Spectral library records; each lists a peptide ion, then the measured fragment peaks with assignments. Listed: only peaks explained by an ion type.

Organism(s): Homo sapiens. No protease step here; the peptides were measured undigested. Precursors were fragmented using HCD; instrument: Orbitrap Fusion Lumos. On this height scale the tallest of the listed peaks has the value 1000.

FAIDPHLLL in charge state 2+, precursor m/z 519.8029
120.081; 1000 (immonium F)
592.382; 978 (y5)
191.118; 875 (a2)
219.113; 643 (b2)
235.119; 390 (int PH)
461.287; 228 (int PHLL)
820.493; 227 (y7)
689.398; 225 (y6-H2O)
348.203; 214 (int PHL)
891.530; 210 (y8)
463.230; 205 (int IDPH)
245.186; 184 (y2)
132.102; 152 (y1)
707.408; 134 (y6)
495.329; 114 (y4)
447.223; 86 (b4)
251.150; 76 (int HL)
794.421; 76 (b7)
341.171; 73 (b6++)
681.337; 67 (b6)
350.146; 58 (int DPH)
229.118; 56 (int ID)
227.175; 50 (y2-H2O)
Certainty: confident